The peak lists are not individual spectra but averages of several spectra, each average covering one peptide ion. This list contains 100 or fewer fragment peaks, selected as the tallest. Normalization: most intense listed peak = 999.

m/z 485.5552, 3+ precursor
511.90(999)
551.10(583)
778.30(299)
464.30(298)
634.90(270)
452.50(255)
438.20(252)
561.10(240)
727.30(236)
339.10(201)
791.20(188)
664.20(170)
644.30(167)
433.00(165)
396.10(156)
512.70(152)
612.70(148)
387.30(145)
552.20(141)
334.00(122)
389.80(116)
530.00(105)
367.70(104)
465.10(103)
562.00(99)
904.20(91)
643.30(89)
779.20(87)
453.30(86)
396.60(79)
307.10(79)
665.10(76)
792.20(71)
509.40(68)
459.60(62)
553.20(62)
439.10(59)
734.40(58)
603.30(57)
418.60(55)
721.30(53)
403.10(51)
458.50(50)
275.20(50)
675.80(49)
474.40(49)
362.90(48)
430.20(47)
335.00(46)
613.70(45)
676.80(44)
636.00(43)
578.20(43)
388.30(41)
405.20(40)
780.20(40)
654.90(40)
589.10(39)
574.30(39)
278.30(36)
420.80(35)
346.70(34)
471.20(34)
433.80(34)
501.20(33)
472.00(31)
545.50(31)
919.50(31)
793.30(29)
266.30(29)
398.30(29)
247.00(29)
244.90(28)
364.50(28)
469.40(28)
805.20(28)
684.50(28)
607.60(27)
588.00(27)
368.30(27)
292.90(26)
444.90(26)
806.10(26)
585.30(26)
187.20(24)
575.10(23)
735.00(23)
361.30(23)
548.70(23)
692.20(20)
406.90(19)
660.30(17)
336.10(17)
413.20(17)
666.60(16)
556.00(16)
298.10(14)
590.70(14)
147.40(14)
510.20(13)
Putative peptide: DAM(+15.99)VPM(+15.99)GGLLC(+57.02)MK
Certainty: secure
Other candidates: n/a
Explained intensity: 55% | Backbone bonds with an ion: 9 of 12 | Order not shown by the fragments: D1-A2, C11-K13
Matched peaks: b3 334.00, b6^2+ 339.10, b7^2+ 367.70, y7^2+ 389.80, b8^2+ 396.10, b4 433.00, y3 438.20, y3 iso1 439.10, b9^2+ 452.50, y9^2+ 511.90, b5 530.00, y4 551.10, y4 iso1 552.20, y10^2+ 561.10, y11^2+ 634.90, y5 664.20, y5 iso1 665.10, y6 721.30, y7 778.30, y7 iso1 779.20, b8 791.20, b8 iso1 792.20, b9 904.20

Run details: This sample is of Escherichia coli origin. Precursors were fragmented using CID. Fragment tolerance: 0.5 m/z.